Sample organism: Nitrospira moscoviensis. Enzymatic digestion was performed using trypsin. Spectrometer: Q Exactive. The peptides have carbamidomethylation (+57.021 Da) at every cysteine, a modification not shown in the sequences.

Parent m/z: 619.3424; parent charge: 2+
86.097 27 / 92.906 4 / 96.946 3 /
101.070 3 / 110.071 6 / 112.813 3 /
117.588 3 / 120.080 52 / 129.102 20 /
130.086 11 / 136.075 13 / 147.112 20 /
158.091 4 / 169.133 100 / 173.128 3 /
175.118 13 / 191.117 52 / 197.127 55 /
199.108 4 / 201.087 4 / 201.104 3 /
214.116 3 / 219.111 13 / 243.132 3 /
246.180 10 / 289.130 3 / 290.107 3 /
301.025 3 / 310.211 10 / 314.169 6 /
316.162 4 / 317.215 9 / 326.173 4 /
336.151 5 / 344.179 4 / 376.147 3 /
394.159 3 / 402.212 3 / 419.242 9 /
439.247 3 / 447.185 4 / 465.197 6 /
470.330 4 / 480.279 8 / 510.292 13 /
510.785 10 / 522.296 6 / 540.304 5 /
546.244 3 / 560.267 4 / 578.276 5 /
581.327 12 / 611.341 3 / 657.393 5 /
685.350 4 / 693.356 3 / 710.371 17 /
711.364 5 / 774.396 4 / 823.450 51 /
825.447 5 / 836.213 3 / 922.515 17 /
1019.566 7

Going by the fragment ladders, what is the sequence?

The precursor has m/z 619.3424 and charge 2+, which gives a neutral mass of 1236.670 Da.

Beginning at water plus a proton (19.018), read the y ions from the C-terminus:
y1 147.112: +128.094 = K
y2 246.180: +99.068 = V
y3 317.215: +71.035 = A
y4 480.279: +163.064 = Y
y5 581.327: +101.048 = T
y6 710.371: +129.044 = E
y7 823.450: +113.079 = L/I
y8 922.515: +99.065 = V
y9 1019.566: +97.051 = P
Remainder from the last y ion to MH+: 218.11 = possibly A + F (order not shown)

b ions read from the N-terminal end; the starting point is a proton (1.007):
b2 219.111: +218.104 = possibly A + F (order not shown)
b3 316.162: +97.051 = P

Together the steps give (218.104 Da)PVLETYAVK, with each open stretch written as its mass. Mass does not tell L from I, so L stands for either.

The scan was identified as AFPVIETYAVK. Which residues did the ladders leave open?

Gap 218.104 -> AF (218.106)
The whole peptide comes to 1236.675 Da, against 1236.670 measured.

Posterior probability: 99%
Fragment assignments: Imm-L/I at 86.097; Imm-F at 120.080; y1-H2O at 129.102; y1-NH3 at 130.086; Imm-Y at 136.075; y1 at 147.112; internal PV-CO at 169.133; a2 at 191.117; internal PV at 197.127; b2-H2O at 201.104; b2 at 219.111; internal IE at 243.132; y2 at 246.180; internal PVI at 310.211; b3 at 316.162; y3 at 317.215; internal TYA at 336.151; internal IET at 344.179; internal ETY-H2O at 376.147; internal ETY at 394.159; internal ETYA at 465.197; y4 at 480.279; y9^2 at 510.292; y5 at 581.327; y6 at 710.371; y7 at 823.450; y8 at 922.515; y9 at 1019.566